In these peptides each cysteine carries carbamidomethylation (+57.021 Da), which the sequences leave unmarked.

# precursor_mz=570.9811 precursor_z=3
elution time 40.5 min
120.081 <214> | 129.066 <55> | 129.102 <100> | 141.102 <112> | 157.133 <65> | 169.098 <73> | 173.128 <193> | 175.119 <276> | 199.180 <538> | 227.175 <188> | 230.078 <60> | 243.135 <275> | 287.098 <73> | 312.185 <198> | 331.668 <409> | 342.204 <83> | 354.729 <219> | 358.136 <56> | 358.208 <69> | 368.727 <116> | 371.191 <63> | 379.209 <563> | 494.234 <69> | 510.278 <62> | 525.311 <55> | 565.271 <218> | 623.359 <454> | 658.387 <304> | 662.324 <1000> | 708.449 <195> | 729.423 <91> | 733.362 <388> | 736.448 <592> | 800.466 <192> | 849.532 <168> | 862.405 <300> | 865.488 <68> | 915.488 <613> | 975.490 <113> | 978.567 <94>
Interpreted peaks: 175.119 is y1 +R | 379.209 is y3 +FG | 494.234 is y4 +D | 565.271 is y5 +A | 662.324 is y6 +P | 331.668 is y6(2+) | 733.362 is y7 +A | 862.405 is y8 +E | 975.490 is y9 +L | 623.359 is b6 | 312.185 is b6(2+) | 736.448 is b7 +I | 368.727 is b7(2+) | 849.532 is b8 +L | 978.567 is b9 +E | 525.311 is b10(2+) +A | 708.449 is a7 | 141.102 is PA-CO internal | 169.098 is PA internal | 199.180 is IL-CO internal | 227.175 is IL internal | 243.135 is LE internal | 120.081 is immonium F
Likeliest peptide: IGRQPAILEAPADFGR
Probability correct: 0.99
PTMs: none
Calculated mass: 1709.9213 Da
Matched intensity: 74%
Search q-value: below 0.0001
Protein: N5-carboxyaminoimidazole ribonucleotide synthase (purK, A0A0H3CBG8)
Protein positions: 176-191
Species: Caulobacter vibrioides
Residues the ladder does not order: I1-A6, F14-G15

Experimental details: Material from Caulobacter vibrioides was analysed. Recorded for this sample: strain: NA1000 derivative; material: cells; extract: anti-FLAG co-immunoprecipitation after formaldehyde crosslinking. Proteolysis was carried out with trypsin. The instrument was Q Exactive Plus, and the fragmentation method was HCD.